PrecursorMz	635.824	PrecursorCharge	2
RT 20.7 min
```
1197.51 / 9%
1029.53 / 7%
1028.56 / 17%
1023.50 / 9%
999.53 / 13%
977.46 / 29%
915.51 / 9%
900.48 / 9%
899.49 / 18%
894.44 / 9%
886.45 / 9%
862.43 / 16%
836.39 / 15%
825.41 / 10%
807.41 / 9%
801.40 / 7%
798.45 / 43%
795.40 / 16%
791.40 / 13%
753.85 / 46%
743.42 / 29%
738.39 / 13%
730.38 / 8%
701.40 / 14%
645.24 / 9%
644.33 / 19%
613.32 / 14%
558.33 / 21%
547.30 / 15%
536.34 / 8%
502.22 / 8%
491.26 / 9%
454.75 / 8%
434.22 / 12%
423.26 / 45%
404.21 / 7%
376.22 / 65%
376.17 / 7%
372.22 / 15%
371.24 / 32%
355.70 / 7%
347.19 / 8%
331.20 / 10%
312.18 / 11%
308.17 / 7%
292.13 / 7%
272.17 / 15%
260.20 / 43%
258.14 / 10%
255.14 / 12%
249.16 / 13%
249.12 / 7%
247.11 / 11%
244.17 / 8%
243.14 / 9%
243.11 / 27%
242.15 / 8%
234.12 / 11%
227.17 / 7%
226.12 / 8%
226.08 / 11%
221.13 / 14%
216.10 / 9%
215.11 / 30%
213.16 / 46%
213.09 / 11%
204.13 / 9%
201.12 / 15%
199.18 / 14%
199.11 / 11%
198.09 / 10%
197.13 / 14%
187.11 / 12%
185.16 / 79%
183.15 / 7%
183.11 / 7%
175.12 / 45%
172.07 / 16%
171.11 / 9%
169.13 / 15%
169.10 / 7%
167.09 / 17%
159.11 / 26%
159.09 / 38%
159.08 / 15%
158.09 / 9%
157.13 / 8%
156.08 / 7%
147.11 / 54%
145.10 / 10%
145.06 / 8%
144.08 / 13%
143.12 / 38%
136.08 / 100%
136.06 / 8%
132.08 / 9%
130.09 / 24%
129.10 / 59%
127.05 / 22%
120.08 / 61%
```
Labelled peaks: 147.11 y1 +K, 491.26 y4 +SAW, 701.40 y6 +PL, 798.45 y7 +P, 899.49 y8 +T, 172.07 b1 +(+57.02)-N, 243.11 b2 +A, 129.10 y1-H2O, 130.09 y1-NH3, 226.08 b2-NH3, 144.08 a1, 215.11 a2, 159.09 imm. W
Match: (+57.02)-NAETPPLSAWK
ID confidence: 70%
Neutral mass: 1269.633 Da

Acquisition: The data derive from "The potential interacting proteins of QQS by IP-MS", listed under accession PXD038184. The sample material stems from Arabidopsis thaliana. Conditions of this sample: material: anthers; time: flower stage 12-15; extract: immunoprecipitate. Proteolytic enzyme: trypsin. MS2 spectra: HCD, acquired on LTQ.